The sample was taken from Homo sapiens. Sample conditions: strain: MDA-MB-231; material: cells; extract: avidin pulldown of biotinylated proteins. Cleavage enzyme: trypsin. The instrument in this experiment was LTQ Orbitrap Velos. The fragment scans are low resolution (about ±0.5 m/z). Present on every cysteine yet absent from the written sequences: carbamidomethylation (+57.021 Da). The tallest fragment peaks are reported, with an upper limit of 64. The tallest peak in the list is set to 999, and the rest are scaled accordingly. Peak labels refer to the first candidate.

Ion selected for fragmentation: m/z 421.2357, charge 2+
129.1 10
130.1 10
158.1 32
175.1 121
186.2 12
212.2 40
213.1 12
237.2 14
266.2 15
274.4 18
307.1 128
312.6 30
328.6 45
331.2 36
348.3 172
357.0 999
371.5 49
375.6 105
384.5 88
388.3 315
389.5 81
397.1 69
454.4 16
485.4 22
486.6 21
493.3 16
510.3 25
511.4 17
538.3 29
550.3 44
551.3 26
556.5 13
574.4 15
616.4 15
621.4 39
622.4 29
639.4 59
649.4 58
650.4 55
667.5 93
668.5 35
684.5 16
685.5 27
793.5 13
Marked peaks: [(175.1, "y(1)"), (331.2, "y(2)"), (388.3, "y(3)"), (485.4, "y(4)"), (357.0, "y(6)++"), (667.5, "b(6)"), (158.1, "y(1)-NH3"), (649.4, "b(6)-H2O"), (639.4, "a(6)"), (389.5, "y(3) iso1"), (668.5, "b(6) iso1")]
First choice: ENLPGRR (80%); alternatively something unlisted (20%)